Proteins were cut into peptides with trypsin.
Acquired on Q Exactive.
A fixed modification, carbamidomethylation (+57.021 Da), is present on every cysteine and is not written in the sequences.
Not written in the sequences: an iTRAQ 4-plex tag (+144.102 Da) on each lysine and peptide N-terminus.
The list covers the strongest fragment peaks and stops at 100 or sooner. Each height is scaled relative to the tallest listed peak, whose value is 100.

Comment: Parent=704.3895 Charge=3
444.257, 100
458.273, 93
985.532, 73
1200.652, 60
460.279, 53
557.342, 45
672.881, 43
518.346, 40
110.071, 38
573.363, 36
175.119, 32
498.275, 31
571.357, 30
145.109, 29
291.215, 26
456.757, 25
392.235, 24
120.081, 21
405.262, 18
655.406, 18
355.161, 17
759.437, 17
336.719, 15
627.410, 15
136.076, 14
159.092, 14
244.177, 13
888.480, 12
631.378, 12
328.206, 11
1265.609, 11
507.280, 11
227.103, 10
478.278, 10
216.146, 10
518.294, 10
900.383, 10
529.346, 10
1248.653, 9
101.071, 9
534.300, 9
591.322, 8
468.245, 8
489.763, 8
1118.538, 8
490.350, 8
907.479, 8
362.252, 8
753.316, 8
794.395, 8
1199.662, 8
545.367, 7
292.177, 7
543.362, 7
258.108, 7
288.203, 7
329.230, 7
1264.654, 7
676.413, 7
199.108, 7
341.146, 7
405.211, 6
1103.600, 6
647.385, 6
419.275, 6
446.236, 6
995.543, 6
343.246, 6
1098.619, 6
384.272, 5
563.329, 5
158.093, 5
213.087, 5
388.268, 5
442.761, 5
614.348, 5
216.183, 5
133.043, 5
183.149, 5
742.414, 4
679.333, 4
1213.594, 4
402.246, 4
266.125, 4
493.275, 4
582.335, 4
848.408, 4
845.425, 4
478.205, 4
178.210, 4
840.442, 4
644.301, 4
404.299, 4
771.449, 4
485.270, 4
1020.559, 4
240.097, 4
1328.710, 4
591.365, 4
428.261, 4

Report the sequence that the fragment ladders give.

Precursor at m/z 704.3895 and 3+, hence neutral mass 2110.147 Da.

y ions: C-terminus first, starting mass water plus a proton (19.018):
y1 175.119: +156.101 = R
y3 405.211: +230.092 = a gap (could be E + T, or M + V, in either order)
y4 518.294: +113.083 = L/I
y5 631.378: +113.084 = L/I
y6 759.437: +128.059 = Q
y7 888.480: +129.043 = E
y8 985.532: +97.052 = P
y9 1098.619: +113.087 = L/I
y10 1199.662: +101.043 = T
y11 1328.710: +129.048 = E
The whole peptide (MH+) lies 782.44 above the last y ion, matching a gap, left open

b-ion ladder, read starting at the N-terminus, from a single proton (1.007):
b1 292.177: +291.170 = F with the terminal +144.10
b2 405.262: +113.085 = L/I
b3 518.346: +113.084 = L/I
b4 655.406: +137.060 = H

Across the two ladders, b 655.406 to the complement of y 1328.710: 128.05 = Q

What the steps support is FLLHQETLPEQLL{230.092}R; they leave the rest open. L stands for leucine or isoleucine, which have the same mass.

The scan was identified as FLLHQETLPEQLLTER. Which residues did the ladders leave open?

- TE: calculated 230.090, observed 230.092
Its calculated mass is 2110.154 Da, and the precursor gives 2110.147.

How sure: near certain, 99%
Annotation: 175.119 y1; 405.211 y3; 518.294 y4; 631.378 y5; 759.437 y6; 888.480 y7; 985.532 y8; 493.275 y8++; 1098.619 y9; 1199.662 y10; 1328.710 y11; 292.177 b1; 405.262 b2; 518.346 b3; 655.406 b4; 328.206 b4++; 392.235 b5++; 456.757 b6++; 507.280 b7++; 158.093 y1-NH3; 614.348 y5-NH3; 742.414 y6-NH3; 995.543 b7-H2O; 498.275 b7-H2O++; 490.350 a3; 627.410 a4; 355.161 internal PEQ; 468.245 internal LPEQ; 101.071 immonium Q; 110.071 immonium H; 120.081 immonium F; 145.109 tag ion